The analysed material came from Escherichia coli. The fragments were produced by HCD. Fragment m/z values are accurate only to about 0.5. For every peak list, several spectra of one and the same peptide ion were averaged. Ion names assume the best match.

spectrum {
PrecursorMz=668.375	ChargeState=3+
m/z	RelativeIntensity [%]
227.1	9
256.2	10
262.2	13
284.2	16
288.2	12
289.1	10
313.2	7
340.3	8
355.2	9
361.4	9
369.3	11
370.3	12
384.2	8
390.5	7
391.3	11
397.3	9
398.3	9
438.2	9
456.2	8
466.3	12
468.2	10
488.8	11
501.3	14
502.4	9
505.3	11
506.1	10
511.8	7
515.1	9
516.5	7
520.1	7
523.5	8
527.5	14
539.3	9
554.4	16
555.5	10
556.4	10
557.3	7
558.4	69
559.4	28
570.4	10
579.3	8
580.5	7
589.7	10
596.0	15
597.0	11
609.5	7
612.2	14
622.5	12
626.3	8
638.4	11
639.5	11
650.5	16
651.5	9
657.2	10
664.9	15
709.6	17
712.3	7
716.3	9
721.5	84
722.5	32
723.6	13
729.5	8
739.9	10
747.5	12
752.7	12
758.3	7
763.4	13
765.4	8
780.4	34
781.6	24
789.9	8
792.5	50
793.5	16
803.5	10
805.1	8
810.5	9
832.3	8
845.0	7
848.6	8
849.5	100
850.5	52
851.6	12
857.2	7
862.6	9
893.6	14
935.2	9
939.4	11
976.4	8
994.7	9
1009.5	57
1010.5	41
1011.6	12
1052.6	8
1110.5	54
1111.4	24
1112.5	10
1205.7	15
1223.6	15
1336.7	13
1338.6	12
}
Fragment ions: 288.2 (y2), 501.3 (y4), 558.4 (y5), 721.5 (y6), 361.4 (y6^2), 792.5 (y7), 849.5 (y8), 1009.5 (y9), 505.3 (y9^2), 1110.5 (y10), 1223.6 (y11), 1336.7 (y12), 810.5 (y15^2), 256.2 (b3), 384.2 (b4), 554.4 (b6), 780.4 (b8), 893.6 (b9), 994.7 (b10), 559.4 (y5+i), 722.5 (y6+i), 793.5 (y7+i), 850.5 (y8+i), 1010.5 (y9+i), 1111.4 (y10+i)
Peptide call: ALAQGLLLLTC[Carbamidomethyl]GAYGNVIR - almost certain
Modifications: carbamidomethylation on C11; Chemical formula: C89H151N25O25S; Calculated monoisotopic mass: 2002.1034 Da; Share of listed intensity explained: 50%; Species: Escherichia coli